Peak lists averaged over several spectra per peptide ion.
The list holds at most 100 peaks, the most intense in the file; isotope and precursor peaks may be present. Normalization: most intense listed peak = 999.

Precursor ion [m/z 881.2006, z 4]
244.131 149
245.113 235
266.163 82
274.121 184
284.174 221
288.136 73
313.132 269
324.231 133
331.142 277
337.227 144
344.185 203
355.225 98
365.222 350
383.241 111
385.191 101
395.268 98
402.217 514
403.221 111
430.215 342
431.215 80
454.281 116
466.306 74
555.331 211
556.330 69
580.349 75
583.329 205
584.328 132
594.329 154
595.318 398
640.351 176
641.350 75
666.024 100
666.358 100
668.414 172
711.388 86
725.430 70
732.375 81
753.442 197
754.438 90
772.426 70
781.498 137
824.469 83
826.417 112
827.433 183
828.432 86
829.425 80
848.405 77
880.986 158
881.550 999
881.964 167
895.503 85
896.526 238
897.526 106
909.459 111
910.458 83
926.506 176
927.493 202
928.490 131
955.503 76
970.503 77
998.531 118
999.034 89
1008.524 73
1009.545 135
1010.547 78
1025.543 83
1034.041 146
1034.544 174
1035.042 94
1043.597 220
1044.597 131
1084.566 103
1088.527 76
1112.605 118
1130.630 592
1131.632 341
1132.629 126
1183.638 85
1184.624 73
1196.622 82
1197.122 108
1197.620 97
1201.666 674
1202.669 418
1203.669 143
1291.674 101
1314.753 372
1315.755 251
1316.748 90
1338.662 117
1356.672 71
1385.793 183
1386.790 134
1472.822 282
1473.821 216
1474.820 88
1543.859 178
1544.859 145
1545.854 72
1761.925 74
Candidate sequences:
  WSGVPIIAANMDTVGTFSMASALASFDILTAVHK [confident]
Chemical formula: C159H249N39O47S2 | Calculated mass: 3520.7734 Da
Peak identities: 1201.666 (y11); 1130.630 (y10); 402.217 (a4); 1202.669 (y11 isotope); 1314.753 (y12); 430.215 (b4); 1131.632 (y10 isotope); 1472.822 (y14); 331.142 (b3); 313.132 (b3-H2O); 1315.755 (y12 isotope); 896.526 (y8); 284.174 (y2); 1043.597 (y9); 1473.821 (y14 isotope); 555.331 (y5); 753.442 (b7); 274.121 (b2); 1385.793 (y13); 1543.859 (y15); 640.351 (b6); 1034.544 (y20^2 isotope); 668.414 (y6); 244.131 (internal-SGV); 1034.041 (y20^2); 1544.859 (y15 isotope); 1203.669 (y11 2nd isotope); 781.498 (y7); 1009.545 (b10); 1386.790 (y13 isotope); 324.231 (internal-PII); 1044.597 (y9 isotope); 1132.629 (y10 2nd isotope); 1338.662 (b13-H2O); 454.281 (y4); 403.221 (a4 isotope); 383.241 (y3); 897.526 (y8 isotope); 395.268 (internal-PIIA); 1035.042 (y20^2 2nd isotope); 754.438 (b7 isotope); 1316.748 (y12 2nd isotope); 1474.820 (y14 2nd isotope); 895.503 (b9); 824.469 (b8); 266.163 (y2-H2O); 431.215 (b4 isotope); 1010.547 (b10 isotope); 641.350 (b6 isotope); 580.349 (internal-PIIAAN); 1761.925 (y17); 466.306 (internal-PIIAA); 1545.854 (y15 2nd isotope); 1356.672 (b13); 772.426 (y15^2); 725.430 (a7); 556.330 (y5 isotope)

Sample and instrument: Species sampled: Escherichia coli. The fragments were produced by HCD.